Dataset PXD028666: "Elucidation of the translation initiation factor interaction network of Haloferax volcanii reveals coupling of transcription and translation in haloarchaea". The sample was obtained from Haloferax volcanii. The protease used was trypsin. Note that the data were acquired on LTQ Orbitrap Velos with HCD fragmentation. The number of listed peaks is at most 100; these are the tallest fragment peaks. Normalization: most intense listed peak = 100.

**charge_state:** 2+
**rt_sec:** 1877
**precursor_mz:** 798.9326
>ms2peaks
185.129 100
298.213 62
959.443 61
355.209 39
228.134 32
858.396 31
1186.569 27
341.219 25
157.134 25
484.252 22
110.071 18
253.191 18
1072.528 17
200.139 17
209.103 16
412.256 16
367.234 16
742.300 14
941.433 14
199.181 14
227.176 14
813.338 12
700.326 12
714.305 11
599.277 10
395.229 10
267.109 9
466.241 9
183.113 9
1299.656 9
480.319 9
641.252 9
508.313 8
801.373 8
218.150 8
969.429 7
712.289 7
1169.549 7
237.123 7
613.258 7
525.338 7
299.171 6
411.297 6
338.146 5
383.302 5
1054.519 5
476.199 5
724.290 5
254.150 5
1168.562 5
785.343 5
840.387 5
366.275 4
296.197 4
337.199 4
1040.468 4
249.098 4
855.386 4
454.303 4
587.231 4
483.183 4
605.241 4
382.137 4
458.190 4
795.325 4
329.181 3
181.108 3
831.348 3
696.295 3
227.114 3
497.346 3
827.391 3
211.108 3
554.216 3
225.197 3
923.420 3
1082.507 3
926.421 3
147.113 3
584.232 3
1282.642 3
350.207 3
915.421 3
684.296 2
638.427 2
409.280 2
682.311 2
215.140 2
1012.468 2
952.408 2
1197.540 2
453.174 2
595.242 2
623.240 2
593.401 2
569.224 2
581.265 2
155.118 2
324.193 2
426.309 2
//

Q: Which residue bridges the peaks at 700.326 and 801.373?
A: Gap: 101.047 | Match: threonine (T) | Residue mass: 101.048

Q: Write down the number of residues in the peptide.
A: The peptide has 15 residues.

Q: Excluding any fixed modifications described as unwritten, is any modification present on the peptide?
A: No modifications to list.

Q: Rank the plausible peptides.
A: LALLNITGTTDEHAK (very strong)

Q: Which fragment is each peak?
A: 185.129: b2; 298.213: b3; 959.443: y9; 355.209: y3; 228.134: int. LN; 858.396: y8; 1186.569: y11; 341.219: int. LLN; 157.134: a2; 484.252: y4; 110.071: immonium H; 1072.528: y10; 200.139: y2-H2O; 209.103: int. HA; 412.256: int. ALLN; 941.433: y9-H2O; 199.181: int. LL-CO; 227.176: int. LL; 700.326: y6; 599.277: y5; 267.109: int. EH; 466.241: y4-H2O; 1299.656: y12; 508.313: b5-NH3; 801.373: y7; 218.150: y2; 1169.549: y11-NH3; 525.338: b5; 411.297: b4; 338.146: int. EHA; 383.302: a4; 1054.519: y10-H2O; 1168.562: y11-H2O; 840.387: y8-H2O; 337.199: y3-H2O; 249.098: int. EH-H2O; 454.303: int. LLNI; 483.183: int. TDEH; 382.137: int. DEH; 329.181: int. NIT; 181.108: int. HA-CO; 497.346: a5; 147.113: y1; 638.427: b6; 682.311: y6-H2O; 215.140: int. IT; 453.174: int. DEHA; 581.265: y5-H2O

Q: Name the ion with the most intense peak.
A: m/z 185.129, ion b2, the first 2 residues (LA), charge 1+.

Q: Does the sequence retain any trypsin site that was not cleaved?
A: None present.

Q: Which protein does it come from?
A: DUF3209 family protein (FQA18_08820, A0A558GB54), residues 11 to 25; the same sequence is also encoded elsewhere (other genes: 1).

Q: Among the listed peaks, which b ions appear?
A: b2, b3, b4, b5 and b6.